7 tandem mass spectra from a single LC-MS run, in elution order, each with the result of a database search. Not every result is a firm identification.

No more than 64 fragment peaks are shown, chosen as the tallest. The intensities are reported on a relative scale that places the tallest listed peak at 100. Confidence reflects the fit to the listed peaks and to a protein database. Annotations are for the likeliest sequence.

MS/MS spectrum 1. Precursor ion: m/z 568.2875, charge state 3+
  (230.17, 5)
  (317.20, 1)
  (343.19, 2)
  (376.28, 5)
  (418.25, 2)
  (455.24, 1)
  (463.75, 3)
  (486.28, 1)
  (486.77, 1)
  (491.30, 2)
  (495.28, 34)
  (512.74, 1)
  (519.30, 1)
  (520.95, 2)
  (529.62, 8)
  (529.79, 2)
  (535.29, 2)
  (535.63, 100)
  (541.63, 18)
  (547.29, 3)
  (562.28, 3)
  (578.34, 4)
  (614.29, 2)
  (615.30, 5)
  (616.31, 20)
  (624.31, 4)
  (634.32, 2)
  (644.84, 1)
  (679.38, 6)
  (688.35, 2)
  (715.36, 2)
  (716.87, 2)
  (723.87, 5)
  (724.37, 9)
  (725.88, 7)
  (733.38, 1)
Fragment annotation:
  376.28 y1 +K[+229.1629]
  491.30 y2 +D
  578.34 y3 +S
  679.38 y4 +T
  495.28 y7++ +PGR
  317.20 b1 +[+229.1629]-S
  418.25 b2 +T
  547.29 b3 +E
  512.74 b7++
  486.28 y7-H2O++
  486.77 y7-NH3++
  529.79 y8-H3PO4++
  644.84 y10-H3PO4++
  616.31 b4-H3PO4
  463.75 b7-H3PO4++
  615.30 b10-H3PO4++
  519.30 a3
  535.63 precursor-H3PO4+++
  562.28 precursor-H2O+++
  614.29 int. PGRTSD
  230.17 intact tag
Best candidate: [+229.1629]-STES[+79.9663]PGRTSDK[+229.1629]
Confidence in the match: very strong, 99%
Chemical formula: C61[13C]8H118N17[15N]2O28P
Monoisotopic mass: 1701.8340 Da
Precursor error: +3.9 ppm
Backbone bonds with an ion: 8 of 10
From protein: Synaptophysin-like protein 2 (Sypl2, O89104)
Taxon: Mus musculus
Observed mass: 1701.841 Da
Residues whose order the peaks leave open: P5-R7

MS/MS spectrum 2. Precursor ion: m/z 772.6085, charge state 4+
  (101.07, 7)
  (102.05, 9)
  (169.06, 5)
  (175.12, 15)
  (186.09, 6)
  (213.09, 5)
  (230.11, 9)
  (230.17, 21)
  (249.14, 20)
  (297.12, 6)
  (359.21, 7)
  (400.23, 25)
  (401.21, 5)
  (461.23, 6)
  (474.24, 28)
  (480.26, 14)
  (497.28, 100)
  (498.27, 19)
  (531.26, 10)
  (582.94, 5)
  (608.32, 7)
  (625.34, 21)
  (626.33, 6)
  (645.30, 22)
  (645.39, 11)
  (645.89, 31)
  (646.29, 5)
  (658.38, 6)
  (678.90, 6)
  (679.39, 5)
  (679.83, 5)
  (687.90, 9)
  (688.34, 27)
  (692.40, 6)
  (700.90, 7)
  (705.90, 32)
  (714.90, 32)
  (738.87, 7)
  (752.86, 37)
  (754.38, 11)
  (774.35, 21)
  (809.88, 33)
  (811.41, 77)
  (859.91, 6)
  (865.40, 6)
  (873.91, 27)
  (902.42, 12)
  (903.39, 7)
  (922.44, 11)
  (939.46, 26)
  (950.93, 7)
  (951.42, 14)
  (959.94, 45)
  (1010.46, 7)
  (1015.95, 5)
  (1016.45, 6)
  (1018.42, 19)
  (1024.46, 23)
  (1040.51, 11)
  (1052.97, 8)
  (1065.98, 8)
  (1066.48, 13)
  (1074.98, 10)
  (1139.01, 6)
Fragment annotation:
  175.12 y1 +R
  400.23 y3 +PQ
  497.28 y4 +P
  249.14 y4++
  625.34 y5 +Q
  754.38 y6 +Q[+0.9840]
  811.41 y7 +G
  939.46 y8 +Q
  1040.51 y9 +T
  359.21 b1 +[+229.1629]-E
  474.24 b2 +D
  531.26 b3 +G
  645.30 b4 +N
  774.35 b5 +E
  903.39 b6 +E
  1018.42 b7 +D
  688.34 b8++ +K[+229.1629]
  752.86 b9++ +E
  809.88 b10++ +N
  873.91 b11++ +Q
  902.42 b12++ +G
  959.94 b13++ +D
  1024.46 b14++ +E
  1074.98 b15++ +T
  1139.01 b16++ +Q
  480.26 y4-NH3
  608.32 y5-NH3
  922.44 y8-NH3
  679.83 b8-NH3++
  865.40 b11-NH3++
  950.93 b13-H2O++
  951.42 b13-NH3++
  1015.95 b14-NH3++
  1065.98 b15-H2O++
  1066.48 b15-NH3++
  186.09 int. QG
  230.11 int. TQ
  101.07 Q immonium
  102.05 E immonium
  230.17 intact tag
  1016.45 b14-NH3++ M+1
Best candidate: [+229.1629]-EDGNEEDK[+229.1629]ENQGDETQGQ[+0.9840]QPPQR
Confidence in the match: moderate, 80%
Lower-ranked matches: [+229.1629]-EDGNEEDK[+229.1629]ENQGDETQGQQ[+0.9840]PPQR (very weak, 15%)
The doubt is over which residue is modified.
From protein: Y-box-binding protein 1 (Ybx1, P62960)
Taxon: Mus musculus
Observed mass: 3086.405 Da

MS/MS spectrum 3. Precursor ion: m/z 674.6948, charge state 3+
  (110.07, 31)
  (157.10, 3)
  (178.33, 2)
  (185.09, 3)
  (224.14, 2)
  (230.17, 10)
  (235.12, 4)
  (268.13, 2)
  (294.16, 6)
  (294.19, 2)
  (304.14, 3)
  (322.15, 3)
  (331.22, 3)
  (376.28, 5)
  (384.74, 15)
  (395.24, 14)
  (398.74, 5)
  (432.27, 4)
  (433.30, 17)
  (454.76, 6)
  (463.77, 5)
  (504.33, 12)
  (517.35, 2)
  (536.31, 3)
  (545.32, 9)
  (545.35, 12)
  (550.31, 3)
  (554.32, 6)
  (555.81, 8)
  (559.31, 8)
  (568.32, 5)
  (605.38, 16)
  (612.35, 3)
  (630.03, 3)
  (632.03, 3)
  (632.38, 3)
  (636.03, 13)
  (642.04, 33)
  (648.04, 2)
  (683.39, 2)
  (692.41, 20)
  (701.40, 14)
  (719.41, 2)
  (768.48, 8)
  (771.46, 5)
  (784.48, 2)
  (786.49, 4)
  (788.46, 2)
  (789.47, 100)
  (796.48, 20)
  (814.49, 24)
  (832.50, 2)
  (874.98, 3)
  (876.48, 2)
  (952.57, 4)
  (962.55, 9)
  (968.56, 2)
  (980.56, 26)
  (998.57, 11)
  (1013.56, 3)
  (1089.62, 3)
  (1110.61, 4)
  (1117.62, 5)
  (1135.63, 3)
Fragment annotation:
  376.28 y1 +K[+229.1629]
  433.30 y2 +G
  504.33 y3 +A
  605.38 y4 +T
  692.41 y5 +S
  789.47 y6 +P
  395.24 y6++
  463.77 y7++ +H
  1013.56 y8 +S
  1110.61 y9 +P
  555.81 y9++
  612.35 y10++ +I
  331.22 b1 +[+229.1629]-T
  432.27 b2 +T
  545.35 b3 +L
  632.38 b4 +S
  294.19 y4-H2O++
  771.46 y6-H2O
  454.76 y7-H2O++
  701.40 b5-H3PO4
  814.49 b6-H3PO4
  998.57 b8-H3PO4
  1135.63 b9-H3PO4
  568.32 b9-H3PO4++
  517.35 a3
  642.04 precursor-H3PO4+++
  157.10 int. PS-CO
  185.09 int. PS
  235.12 int. HP
  304.14 int. PSH-H2O
  322.15 int. PSH
  110.07 H immonium
  230.17 intact tag
Best candidate: [+229.1629]-TTLSS[+79.9663]IPSHPSTAGK[+229.1629]
Confidence in the match: strong, 95%
Chemical formula: C79[13C]8H147N20[15N]2O30P
Monoisotopic mass: 2021.0600 Da
Precursor error: +1.3 ppm
Backbone bonds with an ion: 14 of 14
Observed mass: 2021.063 Da
Residues whose order the peaks leave open: none

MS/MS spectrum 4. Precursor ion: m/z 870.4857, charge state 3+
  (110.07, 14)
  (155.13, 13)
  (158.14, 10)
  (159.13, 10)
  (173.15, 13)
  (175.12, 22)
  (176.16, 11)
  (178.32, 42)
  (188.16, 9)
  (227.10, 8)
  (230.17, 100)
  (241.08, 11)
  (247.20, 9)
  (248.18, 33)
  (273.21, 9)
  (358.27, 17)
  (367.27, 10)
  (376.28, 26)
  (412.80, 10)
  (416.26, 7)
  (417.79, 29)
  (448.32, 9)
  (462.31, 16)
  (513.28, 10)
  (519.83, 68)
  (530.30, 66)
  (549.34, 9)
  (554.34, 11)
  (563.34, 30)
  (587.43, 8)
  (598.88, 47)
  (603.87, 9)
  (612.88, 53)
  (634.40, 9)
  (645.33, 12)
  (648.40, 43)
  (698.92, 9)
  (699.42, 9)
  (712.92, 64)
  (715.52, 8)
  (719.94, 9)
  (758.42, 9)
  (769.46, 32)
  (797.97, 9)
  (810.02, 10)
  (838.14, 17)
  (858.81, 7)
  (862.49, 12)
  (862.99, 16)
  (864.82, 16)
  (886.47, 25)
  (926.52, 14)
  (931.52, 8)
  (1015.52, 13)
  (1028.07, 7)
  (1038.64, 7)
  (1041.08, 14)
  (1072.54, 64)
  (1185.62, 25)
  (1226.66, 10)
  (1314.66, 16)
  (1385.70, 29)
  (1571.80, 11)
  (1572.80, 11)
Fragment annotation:
  175.12 y1 +R
  416.26 y3 +LQ
  530.30 y4 +N
  645.33 y5 +D
  758.42 y6 +I
  886.47 y7 +Q
  1015.52 y8 +E
  1072.54 y9 +G
  1185.62 y10 +L
  1314.66 y11 +E
  1385.70 y12 +A
  1571.80 y14 +SV
  358.27 b1 +[+229.1629]-K
  715.52 b2 +K[+229.1629]
  462.31 b4++ +HA
  1038.64 b5 +D
  519.83 b5++
  563.34 b6++ +S
  612.88 b7++ +V
  648.40 b8++ +A
  712.92 b9++ +E
  769.46 b10++ +L
  797.97 b11++ +G
  862.49 b12++ +E
  926.52 b13++ +Q
  513.28 y4-NH3
  417.79 b3-H2O++
  554.34 b6-H2O++
  603.87 b7-H2O++
  864.82 precursor-NH3+++
  110.07 H immonium
  230.17 intact tag
  862.99 b12++ M+1
  1572.80 y14 M+1
Best candidate: [+229.1629]-KK[+229.1629]HADSVAELGEQIDNLQR
Confidence in the match: very strong, 98%
Chemical formula: C106[13C]8H191N31[15N]2O36
Monoisotopic mass: 2608.4339 Da
Precursor error: +0.5 ppm
Backbone bonds with an ion: 16 of 18
Observed mass: 2608.435 Da
Residues whose order the peaks leave open: H3-A4, L17-Q18

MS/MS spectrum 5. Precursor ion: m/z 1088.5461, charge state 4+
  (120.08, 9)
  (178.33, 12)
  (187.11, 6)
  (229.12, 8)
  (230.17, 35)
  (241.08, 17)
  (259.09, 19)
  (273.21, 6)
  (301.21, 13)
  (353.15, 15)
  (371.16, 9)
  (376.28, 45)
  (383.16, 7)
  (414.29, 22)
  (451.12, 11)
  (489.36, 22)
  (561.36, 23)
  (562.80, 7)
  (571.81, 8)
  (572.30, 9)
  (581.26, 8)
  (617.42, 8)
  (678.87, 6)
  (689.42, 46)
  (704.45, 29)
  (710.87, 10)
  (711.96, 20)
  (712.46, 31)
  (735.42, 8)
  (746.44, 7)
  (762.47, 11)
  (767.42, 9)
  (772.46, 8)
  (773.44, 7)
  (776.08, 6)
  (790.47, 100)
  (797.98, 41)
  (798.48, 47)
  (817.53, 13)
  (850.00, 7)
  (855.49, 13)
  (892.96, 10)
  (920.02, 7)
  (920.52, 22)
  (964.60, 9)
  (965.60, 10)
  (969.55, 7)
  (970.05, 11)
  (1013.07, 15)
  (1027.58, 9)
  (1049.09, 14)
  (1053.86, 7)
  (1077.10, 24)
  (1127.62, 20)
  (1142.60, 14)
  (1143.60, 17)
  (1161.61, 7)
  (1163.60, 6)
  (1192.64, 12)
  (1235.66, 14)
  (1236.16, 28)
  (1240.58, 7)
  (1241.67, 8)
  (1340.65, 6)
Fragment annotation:
  376.28 y1 +K[+229.1629]
  489.36 y2 +L
  617.42 y3 +Q
  704.45 y4 +S
  817.53 y5 +I
  964.60 y6 +F
  711.96 y8++ +K[+229.1629]T
  797.98 y10++ +GD
  855.49 y11++ +N[+0.9840]
  920.02 y12++ +E
  969.55 y13++ +V
  1013.07 y14++ +S
  1077.10 y16++ +GA
  1127.62 y17++ +T
  1235.66 y19++ +SE
  301.21 b1 +[+229.1629]-A
  414.29 b2 +L
  561.36 b3 +F
  689.42 b4 +Q
  790.47 b5 +T
  1240.58 b9
  772.46 b5-H2O
  773.44 b5-NH3
  1027.58 b8-H3PO4
  1142.60 b9-H3PO4
  1241.67 b10-H3PO4
  273.21 a1
  762.47 a5
  187.11 int. VS
  229.12 int. VE
  241.08 int. EE-H2O
  259.09 int. EE
  451.12 int. PS[+79.9663]AD
  120.08 F immonium
  230.17 intact tag
  712.46 y8++ M+1
  798.48 y10++ M+1
  965.60 y6 M+1
  970.05 y13++ M+1
  1143.60 b9-H3PO4 M+1
  1236.16 y19++ M+1
Best candidate: [+229.1629]-ALFQTPS[+79.9663]ADVEEANVSETGASVEN[+0.9840]GDK[+229.1629]TFISQLK[+229.1629]
Confidence in the match: strong, 90%
Chemical formula: C178[13C]12H304N42[15N]3O68P
Monoisotopic mass: 4350.1765 Da
Precursor error: -4.9 ppm
Backbone bonds with an ion: 21 of 33
From protein: Isoform 3 of Titin (Ttn, A2ASS6-3)
Taxon: Mus musculus
Observed mass: 4350.155 Da
Residues whose order the peaks leave open: P6-D9, V10-V15, S16-E17, G19-A20, G25-D26, K27-T28

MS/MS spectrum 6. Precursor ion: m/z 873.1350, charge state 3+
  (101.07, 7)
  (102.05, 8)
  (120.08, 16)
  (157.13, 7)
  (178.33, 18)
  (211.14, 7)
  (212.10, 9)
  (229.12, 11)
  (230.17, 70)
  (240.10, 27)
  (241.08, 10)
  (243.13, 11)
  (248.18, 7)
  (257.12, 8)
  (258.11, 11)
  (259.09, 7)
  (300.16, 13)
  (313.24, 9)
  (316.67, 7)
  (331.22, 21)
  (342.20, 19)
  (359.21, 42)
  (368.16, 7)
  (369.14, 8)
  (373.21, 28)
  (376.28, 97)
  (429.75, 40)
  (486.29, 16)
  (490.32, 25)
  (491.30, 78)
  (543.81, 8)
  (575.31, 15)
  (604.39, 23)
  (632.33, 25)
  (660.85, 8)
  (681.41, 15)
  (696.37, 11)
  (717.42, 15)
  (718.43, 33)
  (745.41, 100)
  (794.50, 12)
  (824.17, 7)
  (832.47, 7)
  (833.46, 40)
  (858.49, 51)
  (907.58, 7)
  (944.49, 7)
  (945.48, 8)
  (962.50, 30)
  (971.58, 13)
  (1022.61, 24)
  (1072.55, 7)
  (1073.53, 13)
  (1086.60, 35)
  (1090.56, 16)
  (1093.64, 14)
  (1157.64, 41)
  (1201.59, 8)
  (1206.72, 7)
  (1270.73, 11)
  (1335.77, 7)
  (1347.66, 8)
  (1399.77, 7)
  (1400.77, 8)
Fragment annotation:
  376.28 y1 +K[+229.1629]
  491.30 y2 +N[+0.9840]
  604.39 y3 +I
  718.43 y4 +N
  833.46 y5 +D
  962.50 y6 +E
  1090.56 y7 +Q
  1347.66 y9 +EQ
  331.22 b1 +[+229.1629]-T
  575.31 b3 +PM[+15.9949]
  632.33 b4 +G
  745.41 b5 +I
  858.49 b6 +I
  971.58 b7 +L
  1086.60 b8 +D
  1157.64 b9 +A
  1270.73 b10 +L
  1399.77 b11 +E
  944.49 y6-H2O
  945.48 y6-NH3
  1072.55 y7-H2O
  1073.53 y7-NH3
  1201.59 y8-NH3
  681.41 b5-CH4SO
  794.50 b6-CH4SO
  907.58 b7-CH4SO
  1022.61 b8-CH4SO
  1093.64 b9-CH4SO
  1206.72 b10-CH4SO
  1335.77 b11-CH4SO
  717.42 a5
  229.12 int. LD
  240.10 int. EQ-H2O
  243.13 int. LE
  257.12 int. QQ
  258.11 int. EQ
  300.16 int. LDA
  342.20 int. ILD
  101.07 Q immonium
  102.05 E immonium
  230.17 intact tag
  1400.77 b11 M+1
Best candidate: [+229.1629]-TPM[+15.9949]GIILDALEQQEDNIN[+0.9840]K[+229.1629]
Confidence in the match: strong, 95%
Chemical formula: C107[13C]8H191N25[15N]2O39S
Monoisotopic mass: 2616.3722 Da
Precursor error: +4.2 ppm
Backbone bonds with an ion: 17 of 18
From protein: PRA1 family protein 3 (Arl6ip5, Q8R5J9)
Taxon: Mus musculus
Observed mass: 2616.383 Da
Residues whose order the peaks leave open: P2-M3

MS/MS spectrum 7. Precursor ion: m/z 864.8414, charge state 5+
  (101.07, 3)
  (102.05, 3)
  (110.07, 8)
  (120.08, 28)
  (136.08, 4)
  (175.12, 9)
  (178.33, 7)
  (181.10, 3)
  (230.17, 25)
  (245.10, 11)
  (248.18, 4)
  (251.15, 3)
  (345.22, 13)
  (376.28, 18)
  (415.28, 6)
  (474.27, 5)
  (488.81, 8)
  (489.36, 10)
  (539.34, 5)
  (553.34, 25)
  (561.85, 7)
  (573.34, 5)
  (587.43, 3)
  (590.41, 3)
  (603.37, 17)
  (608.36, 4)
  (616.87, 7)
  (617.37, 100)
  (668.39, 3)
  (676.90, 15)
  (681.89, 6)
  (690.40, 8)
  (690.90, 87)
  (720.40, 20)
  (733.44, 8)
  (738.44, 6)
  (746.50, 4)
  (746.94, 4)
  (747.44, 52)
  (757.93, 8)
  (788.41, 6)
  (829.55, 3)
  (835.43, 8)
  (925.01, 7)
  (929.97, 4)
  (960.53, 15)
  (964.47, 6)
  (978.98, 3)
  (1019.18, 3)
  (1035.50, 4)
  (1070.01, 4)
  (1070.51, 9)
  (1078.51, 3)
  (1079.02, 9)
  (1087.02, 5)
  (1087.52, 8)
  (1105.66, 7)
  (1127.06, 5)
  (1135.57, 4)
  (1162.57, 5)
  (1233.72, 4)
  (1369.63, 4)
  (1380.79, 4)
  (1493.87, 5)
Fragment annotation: none
Best candidate: not identified
Observed mass: 4319.171 Da

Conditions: Origin (species): Mus musculus. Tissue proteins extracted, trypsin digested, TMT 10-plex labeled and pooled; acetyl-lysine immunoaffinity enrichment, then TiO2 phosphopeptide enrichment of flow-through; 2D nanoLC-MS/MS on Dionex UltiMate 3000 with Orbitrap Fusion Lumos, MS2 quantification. Proteins were cut into peptides with trypsin. The experiment used Orbitrap Fusion Lumos as its mass spectrometer.